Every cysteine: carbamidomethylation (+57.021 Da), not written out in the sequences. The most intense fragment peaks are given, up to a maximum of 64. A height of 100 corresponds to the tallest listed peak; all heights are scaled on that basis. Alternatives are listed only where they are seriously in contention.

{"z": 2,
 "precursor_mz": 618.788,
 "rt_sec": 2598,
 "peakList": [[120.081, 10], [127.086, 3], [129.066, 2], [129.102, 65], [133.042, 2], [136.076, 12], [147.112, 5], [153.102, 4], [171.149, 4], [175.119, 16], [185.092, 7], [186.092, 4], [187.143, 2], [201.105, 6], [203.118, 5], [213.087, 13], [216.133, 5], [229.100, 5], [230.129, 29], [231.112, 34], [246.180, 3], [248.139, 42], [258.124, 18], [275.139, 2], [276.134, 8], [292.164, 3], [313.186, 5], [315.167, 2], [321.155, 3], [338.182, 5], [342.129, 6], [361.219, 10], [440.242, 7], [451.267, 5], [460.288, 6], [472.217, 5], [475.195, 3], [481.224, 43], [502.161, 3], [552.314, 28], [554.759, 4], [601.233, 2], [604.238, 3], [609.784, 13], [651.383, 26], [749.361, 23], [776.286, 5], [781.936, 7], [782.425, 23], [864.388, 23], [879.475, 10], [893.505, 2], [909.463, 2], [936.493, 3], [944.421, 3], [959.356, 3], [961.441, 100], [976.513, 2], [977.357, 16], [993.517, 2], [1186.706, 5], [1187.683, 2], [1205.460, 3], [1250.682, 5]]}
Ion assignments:
ion	m/z
y1	175.119
y3	361.219
y4	460.288
y6	749.361
y7	864.388
y8	961.441
y8++	481.224
y9++	554.759
b2	276.134
y8-NH3	944.421
y8-H2O++	472.217
b2-H2O	258.124
a2	248.139
precursor-H2O++	609.784
int PD-CO	185.092
int PD	213.087
int PDE	342.129
int PDEC	502.161
int PDECV	601.233
F immonium	120.081
C(cam) immonium	133.042
Potential peptides: {"QFPDECVSVR": "almost certain, 99%"}
Modifications: only the fixed ones
Monoisotopic mass: 1235.5605 Da
Bond coverage: 7 of 9
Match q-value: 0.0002
Stretches of unproven order: E5-C6, S8-V9

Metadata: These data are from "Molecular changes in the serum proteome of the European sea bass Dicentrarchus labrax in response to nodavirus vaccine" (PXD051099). The sample analysed here came from Dicentrarchus labrax. Conditions of this sample: material: blood serum. Protease used: trypsin. Instrument: Orbitrap Exploris 480.